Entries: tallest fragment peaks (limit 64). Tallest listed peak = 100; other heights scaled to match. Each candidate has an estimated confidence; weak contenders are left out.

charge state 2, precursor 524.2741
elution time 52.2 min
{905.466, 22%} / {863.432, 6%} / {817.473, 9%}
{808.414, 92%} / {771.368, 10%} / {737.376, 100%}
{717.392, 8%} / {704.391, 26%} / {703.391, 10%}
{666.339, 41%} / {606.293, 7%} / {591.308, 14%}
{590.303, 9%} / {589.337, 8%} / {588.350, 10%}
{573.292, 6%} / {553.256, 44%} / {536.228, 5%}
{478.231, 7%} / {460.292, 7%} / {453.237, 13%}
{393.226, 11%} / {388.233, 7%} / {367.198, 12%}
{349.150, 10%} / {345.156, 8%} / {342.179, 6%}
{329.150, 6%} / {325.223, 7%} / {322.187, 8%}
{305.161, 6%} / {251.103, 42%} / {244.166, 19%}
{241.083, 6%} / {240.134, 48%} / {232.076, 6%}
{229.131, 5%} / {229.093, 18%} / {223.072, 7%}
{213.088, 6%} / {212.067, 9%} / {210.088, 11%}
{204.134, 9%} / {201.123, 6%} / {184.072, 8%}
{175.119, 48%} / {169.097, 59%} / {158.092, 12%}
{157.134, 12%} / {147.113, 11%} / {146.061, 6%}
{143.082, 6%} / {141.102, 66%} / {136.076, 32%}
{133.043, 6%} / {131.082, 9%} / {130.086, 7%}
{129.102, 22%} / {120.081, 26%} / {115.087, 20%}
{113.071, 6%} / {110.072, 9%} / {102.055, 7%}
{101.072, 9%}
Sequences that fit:
1. AAPAALC(+57.02)AFR | 99%
Molecular formula: C46H74N14O12S; Theoretical neutral mass: 1046.5331 Da; Precursor mass error: +0.5 ppm; Bonds covered: 8 of 9
Matched peaks:
mz,ion
115.087,a2
120.081,Imm-F
133.043,Imm-C(cam)
141.102,int. AP-CO
143.082,b2
158.092,y1-NH3
169.097,int. AP
175.119,y1
232.076,int. C(+57.02)A
240.134,b3
305.161,y2-NH3
322.187,y2
393.226,y3
453.237,y8++
536.228,y4-NH3
553.256,y4
666.339,y5
737.376,y6
808.414,y7
905.466,y8

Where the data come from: Organism: Homo sapiens. The sample: strain: HUVEC (primary human umbilical vein endothelial cells); material: endothelial cells; treatment: interleukin 1-beta; extract: cytoplasmic fraction; method: Q Exactive, data-dependent acquisition, label-free. Digestion enzyme: trypsin. Dissociation method: HCD.